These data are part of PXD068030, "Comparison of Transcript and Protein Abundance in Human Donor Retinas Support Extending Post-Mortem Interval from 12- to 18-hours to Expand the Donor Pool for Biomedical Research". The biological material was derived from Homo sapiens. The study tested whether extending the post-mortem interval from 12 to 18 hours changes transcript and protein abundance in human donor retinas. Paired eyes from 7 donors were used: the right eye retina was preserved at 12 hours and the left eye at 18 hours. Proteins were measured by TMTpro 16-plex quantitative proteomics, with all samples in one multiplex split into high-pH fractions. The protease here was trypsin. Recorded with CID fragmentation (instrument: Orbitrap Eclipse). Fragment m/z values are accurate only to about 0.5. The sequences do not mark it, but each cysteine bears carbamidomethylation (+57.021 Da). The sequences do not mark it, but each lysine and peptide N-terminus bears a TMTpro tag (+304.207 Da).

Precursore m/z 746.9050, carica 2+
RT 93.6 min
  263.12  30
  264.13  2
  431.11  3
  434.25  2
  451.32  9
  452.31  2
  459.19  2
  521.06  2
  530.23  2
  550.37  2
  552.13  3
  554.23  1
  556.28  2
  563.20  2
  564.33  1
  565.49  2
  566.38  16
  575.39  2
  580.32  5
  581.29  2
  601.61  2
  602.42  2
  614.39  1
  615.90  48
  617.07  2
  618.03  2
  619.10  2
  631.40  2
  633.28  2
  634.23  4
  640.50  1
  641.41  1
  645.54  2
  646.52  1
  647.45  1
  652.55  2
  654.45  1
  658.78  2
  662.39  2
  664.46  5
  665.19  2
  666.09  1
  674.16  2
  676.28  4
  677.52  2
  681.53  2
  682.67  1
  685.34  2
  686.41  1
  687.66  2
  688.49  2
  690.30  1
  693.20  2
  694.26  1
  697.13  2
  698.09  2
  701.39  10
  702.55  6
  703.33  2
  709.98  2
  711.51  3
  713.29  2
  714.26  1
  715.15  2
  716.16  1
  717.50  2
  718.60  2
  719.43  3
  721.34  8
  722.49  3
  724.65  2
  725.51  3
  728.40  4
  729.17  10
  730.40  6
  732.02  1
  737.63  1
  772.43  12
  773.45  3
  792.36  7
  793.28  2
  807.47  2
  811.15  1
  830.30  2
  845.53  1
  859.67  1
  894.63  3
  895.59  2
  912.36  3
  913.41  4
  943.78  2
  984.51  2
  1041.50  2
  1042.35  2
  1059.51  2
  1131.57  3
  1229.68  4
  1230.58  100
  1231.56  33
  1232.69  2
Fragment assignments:
m/z 263.12: y2
m/z 434.25: b1
m/z 602.42: b3
m/z 701.39: b4
m/z 721.34: y6
m/z 722.49: y6 13C
m/z 772.43: b5
m/z 773.45: b5 13C
m/z 792.36: y7
m/z 793.28: y7 13C
m/z 1059.51: y10
m/z 1131.57: b8
m/z 1230.58: b9
m/z 1231.56: b9 13C
Match: EPAVAPDFVPF
Estimated confidence: 99%
Chemical formula: C66[13C]7H106N12[15N]2O19
Error: +1.4 ppm
Share of listed intensity explained: 46%
Bond coverage: 6 of 10
Protein match: Uncharacterized protein KIAA2013 (KIAA2013, Q8IYS2)
Protein positions: 115-125
Neutral mass: 1491.795 Da
Order not fixed by the main ion series: P2-A3, P6-F8, P10-F11